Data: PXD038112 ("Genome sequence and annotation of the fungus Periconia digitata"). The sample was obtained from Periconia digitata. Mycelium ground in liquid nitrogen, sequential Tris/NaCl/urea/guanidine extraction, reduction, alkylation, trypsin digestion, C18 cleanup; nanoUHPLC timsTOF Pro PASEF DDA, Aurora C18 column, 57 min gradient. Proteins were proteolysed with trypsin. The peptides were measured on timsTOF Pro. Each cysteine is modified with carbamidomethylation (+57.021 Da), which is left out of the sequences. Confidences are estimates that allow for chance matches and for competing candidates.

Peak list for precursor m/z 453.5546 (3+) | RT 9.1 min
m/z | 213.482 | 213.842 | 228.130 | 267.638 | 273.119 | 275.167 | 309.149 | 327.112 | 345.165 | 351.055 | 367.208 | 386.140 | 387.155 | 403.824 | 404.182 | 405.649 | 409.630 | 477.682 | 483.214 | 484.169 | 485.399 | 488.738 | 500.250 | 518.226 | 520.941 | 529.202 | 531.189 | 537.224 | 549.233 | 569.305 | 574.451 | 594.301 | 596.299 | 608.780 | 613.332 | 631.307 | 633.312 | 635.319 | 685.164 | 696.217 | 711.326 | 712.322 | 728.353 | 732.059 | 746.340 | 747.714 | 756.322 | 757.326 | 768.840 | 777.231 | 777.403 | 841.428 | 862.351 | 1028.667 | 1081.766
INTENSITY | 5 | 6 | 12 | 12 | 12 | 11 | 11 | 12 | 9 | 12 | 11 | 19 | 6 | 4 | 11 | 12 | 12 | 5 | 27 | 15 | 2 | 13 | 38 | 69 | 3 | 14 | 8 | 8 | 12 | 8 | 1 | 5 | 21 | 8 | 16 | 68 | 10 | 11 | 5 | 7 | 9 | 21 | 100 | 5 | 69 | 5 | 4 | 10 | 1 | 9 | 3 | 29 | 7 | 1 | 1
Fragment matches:
404.182 y(3)
518.226 y(4)
631.307 y(5)
746.340 y(6)
500.250 b(4)
613.332 b(5)
728.353 b(6)
841.428 b(7)
273.119 y(2)-NH3
387.155 y(3)-NH3
483.214 b(4)-NH3
596.299 b(5)-NH3
711.326 b(6)-NH3
228.130 internal NI
Ranked matches:
#1 KEQNIDLNNDR, 0.99
Mods: none; Formula: C54H91N19O22; Mass error: -12.2 ppm; Share of listed intensity explained: 59%; Source protein: Iron-sulfur cluster biogenesis chaperone, mitochondrial (PDIGIT_LOCUS10318, A0A9W4UK86); Position in protein: 287-297; Organism: Periconia digitata; Observed mass: 1357.642 Da; Stretches of unproven order: K1-N4, N9-R11